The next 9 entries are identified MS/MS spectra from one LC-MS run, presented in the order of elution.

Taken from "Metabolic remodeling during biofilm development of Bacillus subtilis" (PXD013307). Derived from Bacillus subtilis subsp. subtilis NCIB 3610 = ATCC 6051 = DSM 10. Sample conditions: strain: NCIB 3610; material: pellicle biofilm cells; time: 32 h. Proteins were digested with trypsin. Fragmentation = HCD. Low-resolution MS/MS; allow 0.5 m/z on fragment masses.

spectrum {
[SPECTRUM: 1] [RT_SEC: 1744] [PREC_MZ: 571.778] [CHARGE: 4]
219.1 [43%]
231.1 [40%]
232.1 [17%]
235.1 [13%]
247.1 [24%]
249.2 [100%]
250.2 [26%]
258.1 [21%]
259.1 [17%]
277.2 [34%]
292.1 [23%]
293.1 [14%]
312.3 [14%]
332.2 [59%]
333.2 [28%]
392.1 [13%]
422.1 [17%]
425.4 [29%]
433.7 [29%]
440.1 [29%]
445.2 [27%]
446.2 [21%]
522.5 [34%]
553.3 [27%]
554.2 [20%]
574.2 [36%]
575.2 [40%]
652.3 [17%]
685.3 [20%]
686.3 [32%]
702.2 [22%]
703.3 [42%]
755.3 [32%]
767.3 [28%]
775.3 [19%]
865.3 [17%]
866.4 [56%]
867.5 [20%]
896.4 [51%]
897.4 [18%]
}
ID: FEDPSSIPHHAYKPFGNGQR
P(correct): 0.90
PTMs: none
Calculated mass: 2283.0821 Da
Cleavages seen: 4 of 19
Protein match: Bifunctional cytochrome P450/NADPH--P450 reductase 2 (cypB, O08336)
Peak identities:
a2: 249.2
b2: 277.2
b3: 392.1
b10^2: 574.2
b13^2 or y13^2: 755.3
y7: 775.3

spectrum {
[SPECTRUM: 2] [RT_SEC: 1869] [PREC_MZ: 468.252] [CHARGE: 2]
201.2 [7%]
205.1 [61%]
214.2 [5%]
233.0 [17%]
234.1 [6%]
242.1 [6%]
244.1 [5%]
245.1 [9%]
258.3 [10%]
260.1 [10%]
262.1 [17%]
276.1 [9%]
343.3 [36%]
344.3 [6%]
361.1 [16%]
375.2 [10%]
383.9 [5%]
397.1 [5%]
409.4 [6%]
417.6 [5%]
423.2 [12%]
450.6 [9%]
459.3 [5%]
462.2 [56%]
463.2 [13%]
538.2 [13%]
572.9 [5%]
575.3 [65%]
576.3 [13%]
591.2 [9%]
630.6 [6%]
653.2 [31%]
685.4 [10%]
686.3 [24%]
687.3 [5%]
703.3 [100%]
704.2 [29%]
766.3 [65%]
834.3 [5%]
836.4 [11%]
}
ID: TMQLSISR
P(correct): 0.99
PTMs: none
Calculated mass: 934.4906 Da
Cleavages seen: 6 of 7
Protein match: Uncharacterized oxidoreductase YvaG (yvaG, O32229)
Peak identities:
a2: 205.1
b2: 233.0
y2-18: 244.1
y2-17: 245.1
y2: 262.1
b3: 361.1
y3: 375.2
y7^2: 417.6
p-18^2: 459.3
y4: 462.2
y4 isotope: 463.2
y5: 575.3
y5 isotope: 576.3
y6-18: 685.4
y6-17: 686.3
y6-17 isotope: 687.3
y6: 703.3
y6 isotope: 704.2
y7: 834.3

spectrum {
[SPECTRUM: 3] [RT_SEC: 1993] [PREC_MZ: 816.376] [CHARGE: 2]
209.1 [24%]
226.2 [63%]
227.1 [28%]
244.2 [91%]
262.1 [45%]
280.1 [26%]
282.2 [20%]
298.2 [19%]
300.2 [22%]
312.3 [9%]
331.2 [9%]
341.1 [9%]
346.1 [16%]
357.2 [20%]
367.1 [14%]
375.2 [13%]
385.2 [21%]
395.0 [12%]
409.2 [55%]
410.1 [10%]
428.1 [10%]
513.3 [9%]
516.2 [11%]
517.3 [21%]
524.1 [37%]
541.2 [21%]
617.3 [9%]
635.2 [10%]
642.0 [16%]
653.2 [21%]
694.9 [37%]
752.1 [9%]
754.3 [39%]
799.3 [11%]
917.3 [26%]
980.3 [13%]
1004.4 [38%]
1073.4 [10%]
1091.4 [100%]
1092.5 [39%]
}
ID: KDPSISSYTEDFDK
P(correct): 0.99
PTMs: none
Calculated mass: 1630.7362 Da
Cleavages seen: 11 of 13
Protein match: Poly(glycerol-phosphate) alpha-glucosyltransferase (tagE, P13484)
Peak identities:
b2: 244.2
y2: 262.1
b3: 341.1
y3: 409.2
b4: 428.1
a5: 513.3
y4: 524.1
b5: 541.2
y5-18: 635.2
y5: 653.2
y12^2: 694.9
y6: 754.3
y7: 917.3
y8: 1004.4
y9-18: 1073.4
y9: 1091.4
y9 isotope: 1092.5

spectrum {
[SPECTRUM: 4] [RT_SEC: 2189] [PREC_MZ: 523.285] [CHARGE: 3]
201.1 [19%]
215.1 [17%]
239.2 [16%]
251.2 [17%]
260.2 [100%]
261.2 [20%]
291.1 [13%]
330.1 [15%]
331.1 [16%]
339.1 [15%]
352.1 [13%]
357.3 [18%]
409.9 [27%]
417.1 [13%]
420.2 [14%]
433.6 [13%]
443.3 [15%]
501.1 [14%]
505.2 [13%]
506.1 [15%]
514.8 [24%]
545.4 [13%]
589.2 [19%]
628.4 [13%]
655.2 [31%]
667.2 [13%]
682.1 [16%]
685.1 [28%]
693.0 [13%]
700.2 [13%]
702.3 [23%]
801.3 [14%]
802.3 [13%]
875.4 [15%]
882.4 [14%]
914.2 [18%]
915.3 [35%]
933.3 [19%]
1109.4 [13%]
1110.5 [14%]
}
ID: AKDGEDLHLTIDIK
P(correct): 0.90
PTMs: none
Calculated mass: 1566.8253 Da
Cleavages seen: 5 of 13
Protein match: Penicillin-binding protein 3 (pbpC, P42971)
Peak identities:
b5^2: 251.2
y2: 260.2
y7^2: 420.2
b8^2: 433.6
b5: 501.1
y5: 589.2
b12^2: 655.2
y6: 702.3

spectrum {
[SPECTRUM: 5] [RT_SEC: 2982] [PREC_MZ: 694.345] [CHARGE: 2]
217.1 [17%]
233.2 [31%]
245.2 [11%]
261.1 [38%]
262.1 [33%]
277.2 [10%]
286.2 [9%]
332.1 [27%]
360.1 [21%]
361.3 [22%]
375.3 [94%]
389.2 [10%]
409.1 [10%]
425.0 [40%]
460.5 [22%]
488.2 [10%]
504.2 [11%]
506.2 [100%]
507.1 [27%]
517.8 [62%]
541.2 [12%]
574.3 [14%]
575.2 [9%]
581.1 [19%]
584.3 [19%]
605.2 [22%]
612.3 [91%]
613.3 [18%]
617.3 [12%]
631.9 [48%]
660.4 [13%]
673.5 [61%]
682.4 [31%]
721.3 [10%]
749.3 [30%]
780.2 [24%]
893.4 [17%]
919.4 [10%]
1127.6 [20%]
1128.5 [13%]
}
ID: MEAYLYLDLEK
P(correct): 0.90
PTMs: none
Calculated mass: 1386.6741 Da
Cleavages seen: 6 of 10
Protein match: 4-deoxy-L-threo-5-hexosulose-uronate ketol-isomerase (kduI, P50843)
Peak identities:
a2: 233.2
b2: 261.1
b3: 332.1
y3: 389.2
y4: 504.2
y5: 617.3
y7: 893.4
y9: 1127.6
y9 isotope: 1128.5

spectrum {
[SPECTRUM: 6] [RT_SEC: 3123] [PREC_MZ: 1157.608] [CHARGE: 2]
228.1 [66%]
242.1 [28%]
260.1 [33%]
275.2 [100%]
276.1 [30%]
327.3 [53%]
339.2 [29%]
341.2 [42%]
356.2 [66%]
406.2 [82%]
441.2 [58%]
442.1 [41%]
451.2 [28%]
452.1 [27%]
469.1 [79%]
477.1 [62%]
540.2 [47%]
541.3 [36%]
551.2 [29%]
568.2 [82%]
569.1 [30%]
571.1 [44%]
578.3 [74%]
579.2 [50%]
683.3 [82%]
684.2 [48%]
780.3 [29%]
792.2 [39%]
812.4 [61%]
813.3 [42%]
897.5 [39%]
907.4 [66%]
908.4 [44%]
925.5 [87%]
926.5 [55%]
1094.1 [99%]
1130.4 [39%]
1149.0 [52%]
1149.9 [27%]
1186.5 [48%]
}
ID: KLNLVDELGFYDDTITAMKK
P(correct): 0.99
PTMs: none
Calculated mass: 2313.1926 Da
Cleavages seen: 13 of 19
Protein match: Putative signal peptide peptidase SppA (sppA, O34525)
Peak identities:
b2: 242.1
y2: 275.2
b3-17: 339.2
b3: 356.2
y3: 406.2
b4-18: 451.2
b4: 469.1
y4: 477.1
b5-17: 551.2
b5: 568.2
b5 isotope: 569.1
y5: 578.3
b6: 683.3
b6 isotope: 684.2
y7: 792.2
b7: 812.4
y8: 907.4
y8 isotope: 908.4
b8: 925.5
b8 isotope: 926.5

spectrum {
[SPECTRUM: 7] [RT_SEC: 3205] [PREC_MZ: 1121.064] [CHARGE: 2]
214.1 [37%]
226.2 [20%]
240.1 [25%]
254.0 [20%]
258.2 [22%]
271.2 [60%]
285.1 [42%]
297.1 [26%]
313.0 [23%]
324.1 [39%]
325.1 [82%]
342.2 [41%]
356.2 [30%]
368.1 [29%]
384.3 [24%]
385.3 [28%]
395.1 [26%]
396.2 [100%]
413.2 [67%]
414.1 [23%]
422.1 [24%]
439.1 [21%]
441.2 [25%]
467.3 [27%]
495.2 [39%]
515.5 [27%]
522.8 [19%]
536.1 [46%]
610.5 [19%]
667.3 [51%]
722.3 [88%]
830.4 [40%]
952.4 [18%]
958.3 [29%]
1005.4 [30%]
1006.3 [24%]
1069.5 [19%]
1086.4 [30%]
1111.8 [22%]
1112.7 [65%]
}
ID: QAAAAVGQTLLMQQYMNQFK
P(correct): 0.99
PTMs: none
Calculated mass: 2240.1082 Da
Cleavages seen: 10 of 19
Protein match: Glutamate 5-kinase 1 (proB, P39820)
Peak identities:
b3-17: 254.0
b3: 271.2
b4-18: 324.1
b4-17: 325.1
b4: 342.2
a5: 385.3
b5-18: 395.1
b5-17: 396.2
b5: 413.2
b5 isotope: 414.1
y3: 422.1
b6-17: 495.2
y4: 536.1
y5: 667.3
y11^2: 722.3
y6: 830.4
y7: 958.3
y8-17: 1069.5
y8: 1086.4

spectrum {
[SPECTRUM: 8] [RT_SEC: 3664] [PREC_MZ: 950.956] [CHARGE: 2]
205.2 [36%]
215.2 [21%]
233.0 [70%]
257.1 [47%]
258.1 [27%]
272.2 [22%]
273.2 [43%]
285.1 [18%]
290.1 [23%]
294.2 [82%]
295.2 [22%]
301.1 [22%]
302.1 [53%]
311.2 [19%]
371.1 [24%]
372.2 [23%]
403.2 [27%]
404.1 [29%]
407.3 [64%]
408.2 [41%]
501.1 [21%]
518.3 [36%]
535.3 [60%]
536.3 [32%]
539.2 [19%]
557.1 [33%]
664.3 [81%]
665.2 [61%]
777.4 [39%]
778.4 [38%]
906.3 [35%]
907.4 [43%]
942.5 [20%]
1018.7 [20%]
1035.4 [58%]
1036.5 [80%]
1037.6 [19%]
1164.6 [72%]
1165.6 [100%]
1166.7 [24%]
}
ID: GIMTGNYEEEIEQLFK
P(correct): 0.99
PTMs: none
Calculated mass: 1899.8924 Da
Cleavages seen: 10 of 15
Protein match: Methylthioribose-1-phosphate isomerase (mtnA, O31662)
Peak identities:
y2: 294.2
b3: 302.1
b4: 403.2
y3: 407.3
y8^2 or y4-17: 518.3
y4: 535.3
b6-17: 557.1
y5: 664.3
y6: 777.4
y7: 906.3
y8: 1035.4
y9: 1164.6

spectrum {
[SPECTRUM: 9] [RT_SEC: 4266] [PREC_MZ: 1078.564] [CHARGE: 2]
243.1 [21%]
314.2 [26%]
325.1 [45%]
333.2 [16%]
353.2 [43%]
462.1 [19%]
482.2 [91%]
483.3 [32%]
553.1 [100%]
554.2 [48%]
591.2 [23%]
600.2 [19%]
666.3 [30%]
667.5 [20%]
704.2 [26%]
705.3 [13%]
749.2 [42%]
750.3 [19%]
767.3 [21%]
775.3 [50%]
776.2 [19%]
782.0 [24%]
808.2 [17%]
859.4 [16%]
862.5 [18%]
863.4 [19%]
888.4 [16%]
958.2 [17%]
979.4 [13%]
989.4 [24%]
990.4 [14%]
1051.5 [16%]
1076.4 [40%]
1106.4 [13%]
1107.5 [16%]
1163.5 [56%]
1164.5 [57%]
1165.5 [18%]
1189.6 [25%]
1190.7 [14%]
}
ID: (-17.03)-QGALEAITIIGGAGLAHYFDR
P(correct): 0.99
PTMs: cyclisation to pyroglutamate on the N-terminus
Calculated mass: 2155.1062 Da
Cleavages seen: 10 of 20
Protein match: Toxin YwqJ (ywqJ, P96722)
Peak identities:
a4: 325.1
b4: 353.2
b5: 482.2
b5 isotope: 483.3
b6: 553.1
b6 isotope: 554.2
y4: 600.2
b7: 666.3
b8: 767.3
y6: 808.2
b9-18: 862.5
b9-17: 863.4
y10: 1106.4
b12: 1107.5
y11: 1163.5